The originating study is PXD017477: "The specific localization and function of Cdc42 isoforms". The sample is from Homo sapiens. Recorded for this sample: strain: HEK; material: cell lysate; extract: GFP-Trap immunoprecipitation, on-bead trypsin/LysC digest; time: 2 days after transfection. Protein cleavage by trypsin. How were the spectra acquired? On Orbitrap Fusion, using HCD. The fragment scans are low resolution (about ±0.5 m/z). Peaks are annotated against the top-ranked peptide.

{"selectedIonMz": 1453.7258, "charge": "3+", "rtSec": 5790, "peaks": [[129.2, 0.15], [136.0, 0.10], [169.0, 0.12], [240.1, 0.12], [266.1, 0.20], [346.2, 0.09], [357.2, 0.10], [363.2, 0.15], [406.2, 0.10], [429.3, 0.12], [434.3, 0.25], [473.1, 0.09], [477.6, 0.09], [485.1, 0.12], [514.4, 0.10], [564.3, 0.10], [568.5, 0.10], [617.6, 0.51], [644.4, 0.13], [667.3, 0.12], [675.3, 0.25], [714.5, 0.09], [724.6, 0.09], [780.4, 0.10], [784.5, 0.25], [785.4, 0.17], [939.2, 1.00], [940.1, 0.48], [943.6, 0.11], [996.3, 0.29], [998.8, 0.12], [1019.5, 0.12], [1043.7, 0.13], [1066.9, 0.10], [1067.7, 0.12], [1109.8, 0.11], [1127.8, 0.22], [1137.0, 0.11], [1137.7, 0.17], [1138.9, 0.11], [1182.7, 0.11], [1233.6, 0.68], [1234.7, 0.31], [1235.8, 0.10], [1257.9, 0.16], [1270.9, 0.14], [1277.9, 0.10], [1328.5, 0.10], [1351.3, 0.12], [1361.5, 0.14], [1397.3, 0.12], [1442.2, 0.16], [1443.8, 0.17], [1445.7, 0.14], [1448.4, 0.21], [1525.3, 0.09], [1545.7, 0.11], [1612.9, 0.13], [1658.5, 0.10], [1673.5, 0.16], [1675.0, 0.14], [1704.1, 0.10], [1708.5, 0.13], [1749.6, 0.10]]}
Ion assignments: no assignments
ID: no confident match